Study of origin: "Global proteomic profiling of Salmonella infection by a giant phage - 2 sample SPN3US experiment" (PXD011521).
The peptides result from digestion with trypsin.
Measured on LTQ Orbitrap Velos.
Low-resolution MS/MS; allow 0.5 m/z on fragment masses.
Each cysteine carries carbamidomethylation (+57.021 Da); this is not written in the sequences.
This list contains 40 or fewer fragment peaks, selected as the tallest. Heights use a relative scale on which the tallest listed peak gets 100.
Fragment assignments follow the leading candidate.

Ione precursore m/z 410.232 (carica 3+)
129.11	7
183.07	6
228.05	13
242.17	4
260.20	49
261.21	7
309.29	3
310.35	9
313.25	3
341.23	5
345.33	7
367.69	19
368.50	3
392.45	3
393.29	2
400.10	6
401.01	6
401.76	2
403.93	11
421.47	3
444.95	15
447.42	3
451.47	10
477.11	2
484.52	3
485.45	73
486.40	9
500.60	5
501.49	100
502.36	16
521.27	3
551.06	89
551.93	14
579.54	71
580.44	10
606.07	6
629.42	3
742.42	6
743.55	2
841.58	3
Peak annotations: 228.05: b3, 242.17: y2-H2O, 260.20: y2, 313.25: a4, 341.23: b4, 367.69: y10 3+, 444.95: y8 2+, 485.45: b10 2+, 501.49: y9 2+, 551.06: y10 2+, 579.54: y11 2+
Sequence: AGVLNVGDKDLK
Confidence in the match: secure
PTMs: none; Calculated monoisotopic mass: 1227.6823 Da; Intensity explained: 72%; Bonds covered: 5 of 11; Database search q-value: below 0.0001; Residues the ladder does not order: N5-D10, L11-K12